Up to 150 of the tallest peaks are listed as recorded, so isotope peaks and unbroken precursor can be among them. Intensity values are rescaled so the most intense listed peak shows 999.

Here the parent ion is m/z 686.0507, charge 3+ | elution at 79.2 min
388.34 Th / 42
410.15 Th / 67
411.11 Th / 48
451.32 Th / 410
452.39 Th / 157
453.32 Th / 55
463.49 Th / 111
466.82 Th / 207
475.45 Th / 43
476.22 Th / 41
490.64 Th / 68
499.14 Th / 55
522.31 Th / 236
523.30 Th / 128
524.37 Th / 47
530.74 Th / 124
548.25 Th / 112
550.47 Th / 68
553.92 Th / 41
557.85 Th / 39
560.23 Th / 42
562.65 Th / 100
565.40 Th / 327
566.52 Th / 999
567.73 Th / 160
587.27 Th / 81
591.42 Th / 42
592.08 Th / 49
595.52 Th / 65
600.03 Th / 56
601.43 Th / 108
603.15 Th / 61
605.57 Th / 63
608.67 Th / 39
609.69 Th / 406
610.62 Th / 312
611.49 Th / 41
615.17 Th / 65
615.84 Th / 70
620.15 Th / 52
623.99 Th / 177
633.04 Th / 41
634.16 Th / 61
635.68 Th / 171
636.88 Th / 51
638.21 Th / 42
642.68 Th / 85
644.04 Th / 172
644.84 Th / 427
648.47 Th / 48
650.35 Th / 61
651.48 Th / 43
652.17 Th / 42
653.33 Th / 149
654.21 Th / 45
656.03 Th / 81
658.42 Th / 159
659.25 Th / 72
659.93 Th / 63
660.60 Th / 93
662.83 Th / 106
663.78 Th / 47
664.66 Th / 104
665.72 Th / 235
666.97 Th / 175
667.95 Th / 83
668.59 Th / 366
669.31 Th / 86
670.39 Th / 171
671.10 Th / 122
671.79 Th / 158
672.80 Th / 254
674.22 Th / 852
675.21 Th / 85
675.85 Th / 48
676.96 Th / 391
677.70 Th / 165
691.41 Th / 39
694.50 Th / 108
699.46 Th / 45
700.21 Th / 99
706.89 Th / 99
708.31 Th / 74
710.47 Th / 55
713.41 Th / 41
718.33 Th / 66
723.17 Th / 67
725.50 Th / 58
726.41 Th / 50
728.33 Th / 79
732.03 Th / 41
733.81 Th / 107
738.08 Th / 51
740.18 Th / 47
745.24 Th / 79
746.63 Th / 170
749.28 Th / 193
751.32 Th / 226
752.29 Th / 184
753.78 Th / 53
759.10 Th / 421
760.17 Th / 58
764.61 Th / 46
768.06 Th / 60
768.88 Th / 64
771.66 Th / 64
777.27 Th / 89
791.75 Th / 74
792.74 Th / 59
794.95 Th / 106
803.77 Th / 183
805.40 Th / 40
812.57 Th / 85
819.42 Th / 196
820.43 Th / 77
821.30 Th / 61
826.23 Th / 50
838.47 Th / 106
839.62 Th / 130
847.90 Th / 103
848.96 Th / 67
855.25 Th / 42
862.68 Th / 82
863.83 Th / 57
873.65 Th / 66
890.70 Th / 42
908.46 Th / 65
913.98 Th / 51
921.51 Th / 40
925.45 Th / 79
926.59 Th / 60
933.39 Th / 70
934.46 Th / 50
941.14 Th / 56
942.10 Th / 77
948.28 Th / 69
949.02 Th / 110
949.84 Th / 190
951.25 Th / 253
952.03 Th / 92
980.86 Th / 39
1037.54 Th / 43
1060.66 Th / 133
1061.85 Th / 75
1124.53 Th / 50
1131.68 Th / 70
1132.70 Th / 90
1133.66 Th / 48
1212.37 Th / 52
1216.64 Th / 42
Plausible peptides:
1. (tmtpro)-C(cam)LLQIQASSGENK(tmtpro): very strong
PTMs: a TMTpro tag on the N-terminus, carbamidomethylation on C1 and a TMTpro tag on K13; Formula: C75[13C]14H152N20[15N]4O28S; Monoisotopic mass: 2055.1280 Da; Precursor error: +1.1 ppm; From protein: Mitochondrial carnitine/acylcarnitine carrier protein (Slc25a20, Q9Z2Z6); Position in protein: 136-148; Organism: Mus musculus; Order not fixed by the main ion series: C1-L3
Fragment ions:
y1	451.32
y2	565.40
y3	694.50
y4	751.32
y5	838.47
y6	925.45
y6²⁺	463.49
y8	1124.53
y8²⁺	562.65
b3	691.41
b4	819.42
b6	1060.66
b6²⁺	530.74
b7	1131.68
b7²⁺	566.52
b8²⁺	609.69
b9²⁺	653.33
b11²⁺	746.63
y1 M+1	452.39
y6 M+1	926.59
b6 M+1	1061.85

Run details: Sample origin: Mus musculus. Conditions of this sample: material: liver; mixed channels: liver from 8 mouse strains (129S1/SvImJ, A/J, C57BL/6J, CAST/EiJ, NOD/ShiLtJ, NZO/HlLtJ, PWK/PhJ, WSB/EiJ). Digestion enzyme: trypsin. Which instrument and fragmentation? Orbitrap Eclipse and CID. Fragment masses are of low resolution, good to about 0.5 m/z.